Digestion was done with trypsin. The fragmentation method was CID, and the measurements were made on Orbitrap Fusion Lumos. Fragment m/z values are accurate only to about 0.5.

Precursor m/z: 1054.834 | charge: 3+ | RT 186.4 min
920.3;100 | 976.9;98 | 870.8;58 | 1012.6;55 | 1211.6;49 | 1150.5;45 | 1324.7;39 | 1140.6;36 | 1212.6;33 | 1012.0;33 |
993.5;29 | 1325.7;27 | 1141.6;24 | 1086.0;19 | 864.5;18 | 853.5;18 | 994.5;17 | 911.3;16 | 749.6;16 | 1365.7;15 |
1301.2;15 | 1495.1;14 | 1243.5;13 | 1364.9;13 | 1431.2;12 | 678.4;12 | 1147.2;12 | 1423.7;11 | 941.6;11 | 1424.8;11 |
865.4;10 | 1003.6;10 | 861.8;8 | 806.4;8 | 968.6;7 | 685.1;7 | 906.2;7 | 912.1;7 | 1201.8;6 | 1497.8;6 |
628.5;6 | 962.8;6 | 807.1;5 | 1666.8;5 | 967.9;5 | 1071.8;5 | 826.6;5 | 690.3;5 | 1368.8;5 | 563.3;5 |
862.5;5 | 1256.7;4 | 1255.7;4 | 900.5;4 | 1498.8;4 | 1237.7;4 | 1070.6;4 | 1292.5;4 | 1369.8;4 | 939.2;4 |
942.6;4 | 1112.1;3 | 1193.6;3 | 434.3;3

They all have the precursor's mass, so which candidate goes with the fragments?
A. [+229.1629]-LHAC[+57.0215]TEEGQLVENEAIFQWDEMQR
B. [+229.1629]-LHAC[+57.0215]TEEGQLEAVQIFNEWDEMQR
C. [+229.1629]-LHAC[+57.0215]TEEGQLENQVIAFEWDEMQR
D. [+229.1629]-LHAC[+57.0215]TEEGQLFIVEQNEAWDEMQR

Best fit: C

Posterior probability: 0.99
Assignments:
ion	m/z
b14 2+	920.3
b15 2+	976.9
b13 2+	870.8
y9	1211.6
b18 2+	1150.5
y10	1324.7
y8	1140.6
y9 isotope	1212.6
b16 2+	1012.0
y7	993.5
y10 isotope	1325.7
y8 isotope	1141.6
b17 2+	1086.0
y6	864.5
y7 isotope	994.5
b14-H2O 2+ or b14-NH3 2+	911.3
b11 2+	749.6
b23 2+	1495.1
b19 2+	1243.5
y5	678.4
y11	1423.7
b6	941.6
y11 isotope	1424.8
y6 isotope	865.4
b12 2+	806.4
b10 2+	685.1
b11	1497.8
b9 2+	628.5
b10	1368.8
y4	563.3
b9	1255.7
b11 isotope	1498.8
b9-H2O	1237.7
b7	1070.6
b10 isotope	1369.8
b6 isotope	942.6
y9-H2O	1193.6
y3	434.3